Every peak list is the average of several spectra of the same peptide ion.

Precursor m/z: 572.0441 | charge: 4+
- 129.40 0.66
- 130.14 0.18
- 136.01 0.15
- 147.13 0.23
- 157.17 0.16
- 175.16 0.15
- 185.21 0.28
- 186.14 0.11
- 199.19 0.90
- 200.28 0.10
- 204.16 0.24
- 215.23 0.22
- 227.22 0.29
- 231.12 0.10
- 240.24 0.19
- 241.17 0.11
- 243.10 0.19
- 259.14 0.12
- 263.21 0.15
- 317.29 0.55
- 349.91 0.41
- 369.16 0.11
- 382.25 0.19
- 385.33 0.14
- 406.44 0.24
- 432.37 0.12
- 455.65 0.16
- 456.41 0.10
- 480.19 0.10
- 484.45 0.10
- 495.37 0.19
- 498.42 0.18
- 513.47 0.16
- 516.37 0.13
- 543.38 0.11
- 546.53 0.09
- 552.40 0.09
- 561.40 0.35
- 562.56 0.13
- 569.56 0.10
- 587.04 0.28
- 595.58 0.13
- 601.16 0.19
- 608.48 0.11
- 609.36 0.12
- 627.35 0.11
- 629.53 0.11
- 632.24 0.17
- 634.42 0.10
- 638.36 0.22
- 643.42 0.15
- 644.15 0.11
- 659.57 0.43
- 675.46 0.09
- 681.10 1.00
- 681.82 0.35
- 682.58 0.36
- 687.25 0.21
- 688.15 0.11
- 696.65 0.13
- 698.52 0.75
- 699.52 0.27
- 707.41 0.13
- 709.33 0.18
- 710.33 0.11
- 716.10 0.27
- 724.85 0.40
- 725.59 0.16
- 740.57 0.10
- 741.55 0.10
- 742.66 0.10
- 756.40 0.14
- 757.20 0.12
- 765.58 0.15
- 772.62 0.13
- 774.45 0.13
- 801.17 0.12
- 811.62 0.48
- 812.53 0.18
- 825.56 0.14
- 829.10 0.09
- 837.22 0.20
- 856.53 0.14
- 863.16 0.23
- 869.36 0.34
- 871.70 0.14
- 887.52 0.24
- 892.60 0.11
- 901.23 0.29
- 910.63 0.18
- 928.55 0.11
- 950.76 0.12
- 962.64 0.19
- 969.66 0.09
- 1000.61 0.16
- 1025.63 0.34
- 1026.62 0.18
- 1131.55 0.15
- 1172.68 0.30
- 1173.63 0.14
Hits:
#1 LLEEKEEEIFDVLHEDLGK [99%]
Mods: none | Elemental formula: C102H161N23O36 | Calculated monoisotopic mass: 2284.1475 Da
Explained peaks: {"199.19": "a2", "698.52": "y6", "317.29": "y3", "811.62": "y7", "349.91": "y6^2+", "724.85": "y18^3+", "561.40": "y5", "1025.63": "y9", "1172.68": "y10", "227.22": "b2", "901.23": "y15^2+", "587.04": "y10^2+", "699.52": "y6 M+1", "204.16": "y2", "863.16": "b14^2+", "147.13": "y1", "837.22": "y14^2+", "812.53": "y7 M+1", "1026.62": "y9 M+1", "130.14": "y1-NH3", "910.63": "y8", "1000.61": "b8", "513.47": "y9^2+", "643.42": "y11^2+", "1173.63": "y10 M+1", "562.56": "y5 M+1", "772.62": "y13^2+", "432.37": "y4", "543.38": "y5-H2O"}

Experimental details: The sample analysed here came from Zea mays. Fragmentation: HCD. MS2 resolution: low (0.5 m/z tolerance).